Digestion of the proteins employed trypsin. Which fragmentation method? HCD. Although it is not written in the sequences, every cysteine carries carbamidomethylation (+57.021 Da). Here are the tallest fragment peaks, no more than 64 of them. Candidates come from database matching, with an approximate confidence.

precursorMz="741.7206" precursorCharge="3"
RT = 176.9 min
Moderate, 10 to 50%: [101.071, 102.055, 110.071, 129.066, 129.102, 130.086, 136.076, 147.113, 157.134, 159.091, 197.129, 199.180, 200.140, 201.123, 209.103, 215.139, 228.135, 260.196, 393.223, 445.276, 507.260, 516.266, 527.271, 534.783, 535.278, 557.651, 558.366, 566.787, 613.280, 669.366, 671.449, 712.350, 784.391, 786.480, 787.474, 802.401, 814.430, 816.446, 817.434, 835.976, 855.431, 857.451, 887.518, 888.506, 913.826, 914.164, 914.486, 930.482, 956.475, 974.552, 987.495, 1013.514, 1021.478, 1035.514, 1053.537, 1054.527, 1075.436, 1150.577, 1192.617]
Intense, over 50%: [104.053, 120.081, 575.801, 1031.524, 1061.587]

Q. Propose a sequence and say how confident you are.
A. GAAVRVDFNTMSSTDLLNALK
Chance of being right: 0.99

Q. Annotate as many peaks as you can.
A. 101.071 is a2, 104.053 is imm M, 120.081 is imm F, 129.066 is b2, 129.102 is y1-18, 130.086 is y1-17, 147.113 is y1, 200.140 is internal LN-28, 228.135 is internal LN, 260.196 is y2, 445.276 is y4, 507.260 is b10-18(2+), 516.266 is b10(2+), 558.366 is y5, 669.366 is b7, 671.449 is y6, 887.518 is y8, 930.482 is b9, 974.552 is y9, 1013.514 is b10-18, 1031.524 is b10, 1061.587 is y10, 1192.617 is y11

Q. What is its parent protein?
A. UDP-glucuronosyltransferase 2B10 (UGT2B10, P36537), residues 409 to 429; number of other genes with the same peptide: 1.

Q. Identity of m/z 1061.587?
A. You are looking at y10 at m/z 1061.587, which corresponds to the last 10 residues (SSTDLLNALK), charge 1+.